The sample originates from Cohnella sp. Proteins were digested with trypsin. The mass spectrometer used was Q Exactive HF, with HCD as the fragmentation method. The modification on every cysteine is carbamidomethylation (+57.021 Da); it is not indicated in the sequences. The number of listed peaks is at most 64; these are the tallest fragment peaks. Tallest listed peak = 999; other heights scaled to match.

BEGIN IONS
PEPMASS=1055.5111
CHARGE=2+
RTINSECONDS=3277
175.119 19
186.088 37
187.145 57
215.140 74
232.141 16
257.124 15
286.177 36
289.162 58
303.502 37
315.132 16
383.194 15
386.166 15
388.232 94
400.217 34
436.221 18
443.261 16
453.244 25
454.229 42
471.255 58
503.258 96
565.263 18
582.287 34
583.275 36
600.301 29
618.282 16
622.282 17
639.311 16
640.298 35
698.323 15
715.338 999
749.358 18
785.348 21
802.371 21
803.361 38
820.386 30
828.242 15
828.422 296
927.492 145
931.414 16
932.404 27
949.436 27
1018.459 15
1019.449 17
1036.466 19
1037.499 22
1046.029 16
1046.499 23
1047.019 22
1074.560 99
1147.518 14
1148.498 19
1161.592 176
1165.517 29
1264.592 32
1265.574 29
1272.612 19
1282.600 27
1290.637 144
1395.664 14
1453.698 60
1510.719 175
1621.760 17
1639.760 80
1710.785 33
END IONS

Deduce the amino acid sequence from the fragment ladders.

The precursor has m/z 1055.5111 and charge 2+, which gives a neutral mass of 2109.008 Da.

The y series goes from the C-terminus, and its starting value is water plus a proton (19.018):
y1 175.119: +156.101 = R
y2 232.141: +57.022 = G
y3 289.162: +57.021 = G
y4 388.232: +99.070 = V
y5 503.258: +115.026 = D
y6 618.282: +115.024 = D
y7 715.338: +97.056 = P
y8 828.422: +113.084 = L/I
y9 927.492: +99.070 = V
y10 1074.560: +147.068 = F
y11 1161.592: +87.032 = S
y12 1290.637: +129.045 = E
y13 1453.698: +163.061 = Y
y14 1510.719: +57.021 = G
y15 1639.760: +129.041 = E
MH+ minus the last y ion: 470.25 = an open gap

b series, N-terminal end first, starting from the mass of a proton (1.007):
b2 215.140: +214.133 = a gap consistent with L/I + T
b3 286.177: +71.037 = A
b4 400.217: +114.040 = N
b5 471.255: +71.038 = A
b6 600.301: +129.046 = E
b8 820.386: +220.085 = a gap consistent with G + Y
b9 949.436: +129.050 = E
b10 1036.466: +87.030 = S
b12 1282.600: +246.134 = a gap consistent with F + V

From these steps alone: <214.133>ANAEGYESFVLPDDVGGR. L stands for leucine or isoleucine, which have the same mass.

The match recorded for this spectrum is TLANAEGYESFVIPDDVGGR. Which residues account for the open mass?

TL weighs 214.132, for the gap of 214.133.
Calculated mass 2109.001 Da; observed 2109.008 Da.

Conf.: 99%
Peak identities: {"175.119": "y1", "186.088": "AN internal", "187.145": "a2", "215.140": "b2", "232.141": "y2", "257.124": "ANA internal", "286.177": "b3", "289.162": "y3", "315.132": "NAE internal", "383.194": "b4-NH3", "386.166": "ANAE internal", "388.232": "y4", "400.217": "b4", "443.261": "a5", "453.244": "b5-H2O", "454.229": "b5-NH3", "471.255": "b5", "503.258": "y5", "582.287": "b6-H2O", "583.275": "b6-NH3", "600.301": "b6", "618.282": "y6", "639.311": "b7-H2O", "640.298": "b7-NH3", "715.338": "y7", "802.371": "b8-H2O", "803.361": "b8-NH3", "820.386": "b8", "828.422": "y8", "927.492": "y9", "931.414": "b9-H2O", "932.404": "b9-NH3", "949.436": "b9", "1018.459": "b10-H2O", "1036.466": "b10", "1046.499": "precursor-H2O++", "1074.560": "y10", "1161.592": "y11", "1165.517": "b11-H2O", "1264.592": "b12-H2O", "1265.574": "b12-NH3", "1282.600": "b12", "1290.637": "y12", "1453.698": "y13", "1510.719": "y14", "1621.760": "y15-H2O", "1639.760": "y15"}